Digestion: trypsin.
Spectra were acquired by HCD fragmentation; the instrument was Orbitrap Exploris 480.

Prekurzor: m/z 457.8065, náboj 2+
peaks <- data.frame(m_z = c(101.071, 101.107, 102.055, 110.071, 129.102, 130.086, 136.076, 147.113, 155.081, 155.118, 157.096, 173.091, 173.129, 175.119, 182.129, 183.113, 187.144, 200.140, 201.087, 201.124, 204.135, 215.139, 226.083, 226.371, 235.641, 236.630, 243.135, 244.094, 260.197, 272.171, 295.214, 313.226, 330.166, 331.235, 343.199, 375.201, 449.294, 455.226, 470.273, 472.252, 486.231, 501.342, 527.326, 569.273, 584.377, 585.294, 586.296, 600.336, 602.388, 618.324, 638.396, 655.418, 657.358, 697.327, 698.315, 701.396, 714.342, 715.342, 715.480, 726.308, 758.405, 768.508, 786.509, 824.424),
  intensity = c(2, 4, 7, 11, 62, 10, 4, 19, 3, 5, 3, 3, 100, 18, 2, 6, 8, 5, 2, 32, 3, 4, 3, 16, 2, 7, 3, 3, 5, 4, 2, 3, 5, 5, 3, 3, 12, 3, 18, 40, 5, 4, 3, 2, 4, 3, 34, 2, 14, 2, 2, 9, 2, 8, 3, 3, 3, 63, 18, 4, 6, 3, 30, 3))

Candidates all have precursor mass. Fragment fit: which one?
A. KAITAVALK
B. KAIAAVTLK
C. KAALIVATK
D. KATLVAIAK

Candidate A. Matched b and y fragment ions: 12 for A, 9 for B, 5 for C and 8 for D.

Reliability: 0.99
What each peak is: y1+ +K 147.11, y2+ +L 260.20, y3+ +A 331.24, y5+ +AV 501.34, y6+ +T 602.39, y7+ +I 715.48, y8+ +A 786.51, b2+ +KA 200.14, b3+ +I 313.23, b6+ +TAV 584.38, b7+ +A 655.42, b8+ +L 768.51, y1-H2O+ 129.10, y1-NH3+ 130.09, b2-H2O+ 182.13, b2-NH3+ 183.11, b3-H2O+ 295.21, b7-NH3+ 638.40, a1+ 101.11, p-NH3++ 449.29, internal TAVA 343.20
Another precursor seems to contribute: SLENPAER [z=2] - y1+ 175.12, b2+ 201.12, b3+ 330.17, y3+ 375.20, y4+ 472.25, y5+ 586.30, y6+ 715.34